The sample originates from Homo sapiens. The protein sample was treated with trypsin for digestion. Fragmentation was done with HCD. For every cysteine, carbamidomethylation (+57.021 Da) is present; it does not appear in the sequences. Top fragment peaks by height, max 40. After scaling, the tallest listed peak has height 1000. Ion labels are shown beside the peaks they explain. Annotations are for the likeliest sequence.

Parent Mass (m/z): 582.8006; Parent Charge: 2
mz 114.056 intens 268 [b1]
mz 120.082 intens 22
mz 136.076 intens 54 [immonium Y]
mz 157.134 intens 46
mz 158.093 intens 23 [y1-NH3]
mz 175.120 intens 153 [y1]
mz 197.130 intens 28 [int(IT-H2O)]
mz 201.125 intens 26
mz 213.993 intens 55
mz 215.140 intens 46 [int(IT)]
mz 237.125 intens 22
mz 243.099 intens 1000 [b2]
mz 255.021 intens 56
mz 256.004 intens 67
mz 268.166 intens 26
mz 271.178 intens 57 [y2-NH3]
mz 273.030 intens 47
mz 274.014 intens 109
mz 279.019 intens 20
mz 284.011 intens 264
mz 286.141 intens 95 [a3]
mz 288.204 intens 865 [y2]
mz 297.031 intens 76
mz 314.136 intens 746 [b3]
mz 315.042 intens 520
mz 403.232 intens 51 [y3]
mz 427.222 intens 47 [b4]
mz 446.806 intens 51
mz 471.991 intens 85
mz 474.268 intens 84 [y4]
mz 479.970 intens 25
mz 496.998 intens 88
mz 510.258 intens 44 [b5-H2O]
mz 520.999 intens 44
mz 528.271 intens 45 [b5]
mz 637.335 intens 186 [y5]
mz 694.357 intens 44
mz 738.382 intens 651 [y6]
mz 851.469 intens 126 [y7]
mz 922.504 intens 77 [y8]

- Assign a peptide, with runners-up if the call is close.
  (+42.01)-AEAITYADLR - 99%

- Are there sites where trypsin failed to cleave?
  No missed sites.

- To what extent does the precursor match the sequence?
  The error is +3.8 ppm relative to the theoretical m/z of 582.7984.

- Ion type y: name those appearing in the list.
  y1, y2, y3, y4, y5, y6, y7 and y8.